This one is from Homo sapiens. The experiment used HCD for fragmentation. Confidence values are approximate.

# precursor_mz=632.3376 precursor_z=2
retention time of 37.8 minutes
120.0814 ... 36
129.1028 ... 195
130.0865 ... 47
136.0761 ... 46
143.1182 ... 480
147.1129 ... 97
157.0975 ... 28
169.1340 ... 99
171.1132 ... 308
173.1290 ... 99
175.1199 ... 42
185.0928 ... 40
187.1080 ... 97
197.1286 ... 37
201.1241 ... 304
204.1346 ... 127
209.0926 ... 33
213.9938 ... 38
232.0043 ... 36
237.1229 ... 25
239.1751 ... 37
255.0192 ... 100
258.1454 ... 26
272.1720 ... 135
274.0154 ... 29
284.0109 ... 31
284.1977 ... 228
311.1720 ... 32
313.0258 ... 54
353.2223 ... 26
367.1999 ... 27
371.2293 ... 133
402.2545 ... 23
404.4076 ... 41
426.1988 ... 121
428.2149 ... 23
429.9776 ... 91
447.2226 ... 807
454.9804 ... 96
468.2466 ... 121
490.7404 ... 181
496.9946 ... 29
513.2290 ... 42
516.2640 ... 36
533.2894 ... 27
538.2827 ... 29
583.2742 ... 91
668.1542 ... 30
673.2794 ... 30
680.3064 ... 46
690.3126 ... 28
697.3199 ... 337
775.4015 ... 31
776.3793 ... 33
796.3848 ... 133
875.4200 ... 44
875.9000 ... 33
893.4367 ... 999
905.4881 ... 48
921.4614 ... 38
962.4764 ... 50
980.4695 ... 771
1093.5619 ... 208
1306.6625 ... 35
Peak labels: 147.1129 = y1, 204.1346 = y2, 367.1999 = y3, 468.2466 = y4, 583.2742 = y5, 697.3199 = y6, 796.3848 = y7, 893.4367 = y8, 447.2226 = y8^2, 980.4695 = y9, 490.7404 = y9^2, 1093.5619 = y10, 171.1132 = b2, 284.1977 = b3, 371.2293 = b4, 129.1028 = y1-H2O, 130.0865 = y1-NH3, 187.1080 = y2-NH3, 875.4200 = y8-H2O, 353.2223 = b4-H2O, 143.1182 = a2, 157.0975 = internal SP-CO, 169.1340 = internal PV-CO, 173.1290 = internal IS-CO, 185.0928 = internal SP, 197.1286 = internal PV, 201.1241 = internal IS, 311.1720 = internal PVN, 426.1988 = internal PVND, 690.3126 = internal PVNDTY, 136.0761 = immonium Y
Match: GIISPVNDTYGK - 0.90
Molecular formula: C56H90N14O19 | Error: +7.9 ppm | Share of listed intensity explained: 81% | From protein: Nicotinamide/nicotinic acid mononucleotide adenylyltransferase 3 (NMNAT3, Q96T66) | Precursor neutral mass: 1262.661 Da